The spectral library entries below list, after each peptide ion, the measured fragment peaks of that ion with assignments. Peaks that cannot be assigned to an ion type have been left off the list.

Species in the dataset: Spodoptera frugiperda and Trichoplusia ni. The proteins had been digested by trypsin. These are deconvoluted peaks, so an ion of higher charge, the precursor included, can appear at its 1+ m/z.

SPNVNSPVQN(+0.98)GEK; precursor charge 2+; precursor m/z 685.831
129.102:0.45 = y1-H2O
130.086:0.21 = y1-NH3
147.113:0.73 = y1
157.097:0.74 = a2
185.092:0.86 = b2
186.124:0.45 = int NV-CO
212.103:0.63 = int PN
214.118:0.28 = int NV
281.124:0.20 = b3-H2O
282.108:0.31 = b3-NH3
283.140:0.33 = int VNS-H2O
299.135:0.63 = b3
301.150:0.79 = int VNS
311.172:0.25 = int PNV
325.185:0.26 = int PVQ
333.176:0.66 = y3
370.208:0.51 = a4
398.203:0.44 = b4
440.214:0.25 = int PVQN(+0.98)
448.203:0.84 = y4
559.237:0.34 = y5-NH3
576.262:0.32 = y5
772.383:1.00 = y7
859.414:0.55 = y8
956.433:0.24 = y9-NH3
973.457:0.79 = y9
1072.525:0.30 = y10
1186.568:0.19 = y11
P(correct): 99%

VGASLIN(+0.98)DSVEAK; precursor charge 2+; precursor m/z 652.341
129.102:0.96 = a2
130.086:0.55 = y1-NH3
147.113:0.81 = y1
157.097:1.00 = b2
201.123:0.32 = y2-NH3
216.097:0.21 = int GAS
218.150:0.31 = y2
228.134:0.31 = b3
329.182:0.49 = y3-H2O
347.192:0.23 = y3
533.294:0.26 = y5
648.319:0.23 = y6
763.344:0.66 = y7
876.428:0.73 = y8
989.513:0.18 = y9
1076.545:0.22 = y10
P(correct): 99%

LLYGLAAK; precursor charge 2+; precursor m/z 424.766
129.102:0.29 = y1-H2O
130.086:0.14 = y1-NH3
136.076:0.49 = imm Y
147.113:0.29 = y1
199.180:1.00 = a2
218.150:0.28 = y2
227.175:0.19 = b2
242.150:0.17 = int GLA
271.176:0.11 = y3-H2O
289.186:0.30 = y3
313.187:0.11 = int GLAA
334.176:0.32 = int LYG
405.213:0.10 = int YGLA
459.293:0.26 = y5
622.356:0.56 = y6
735.439:0.13 = y7
P(correct): 99%

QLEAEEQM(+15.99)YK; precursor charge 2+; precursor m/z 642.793
129.102:0.90 = y1-H2O
130.086:0.40 = y1-NH3
136.076:0.50 = imm Y
147.113:0.60 = y1
214.155:1.00 = a2
224.139:0.57 = b2-H2O
225.123:0.65 = b2-NH3
310.176:0.43 = y2
354.165:0.56 = b3-NH3
393.213:0.29 = y3-CH4SO
457.215:0.35 = y3
650.315:0.34 = y5-CH4SO
714.313:0.32 = y5
779.358:0.33 = y6-CH4SO
843.354:0.29 = y6
850.394:0.56 = y7-CH4SO
914.392:0.34 = y7
P(correct): 99%

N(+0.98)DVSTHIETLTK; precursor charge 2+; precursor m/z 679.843
110.072:0.40 = imm H
129.102:0.90 = y1-H2O
130.086:0.57 = y1-NH3
147.113:0.83 = y1
187.108:0.24 = int VS
203.066:0.16 = a2
230.150:0.23 = y2-H2O
231.061:1.00 = b2
239.114:0.14 = int TH
248.160:0.79 = y2
251.150:0.14 = int HI
302.134:0.22 = a3
326.145:0.17 = int STH
330.130:0.18 = b3
462.292:0.25 = y4
591.335:0.35 = y5
637.255:0.13 = b6-H2O
655.267:0.27 = b6
704.420:0.43 = y6
768.353:0.23 = b7
841.478:0.74 = y7
897.393:0.18 = b8
942.525:0.37 = y8
980.432:0.27 = b9-H2O
998.441:0.17 = b9
1029.558:0.67 = y9
1128.630:0.22 = y10
1358.680:0.28 = precursor
P(correct): 98%

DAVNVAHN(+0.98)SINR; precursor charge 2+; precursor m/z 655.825
110.072:0.27 = imm H
159.076:0.22 = a2
175.119:0.27 = y1
186.124:0.16 = int VN-CO
187.071:0.52 = b2
209.104:0.08 = int AH
214.119:0.37 = int VN
258.145:0.08 = a3
268.131:0.07 = b3-H2O
272.135:0.07 = y2-NH3
285.156:0.08 = int AVN
286.140:0.38 = b3
289.162:0.07 = y2
400.183:0.30 = b4
489.278:1.00 = y4
499.252:0.11 = b5
587.282:0.09 = y5-NH3
741.363:0.80 = y6
812.401:0.77 = y7
822.371:0.17 = b8
911.471:0.25 = y8
1008.484:0.10 = y9-NH3
1025.513:0.42 = y9
1124.580:0.11 = y10
P(correct): 99%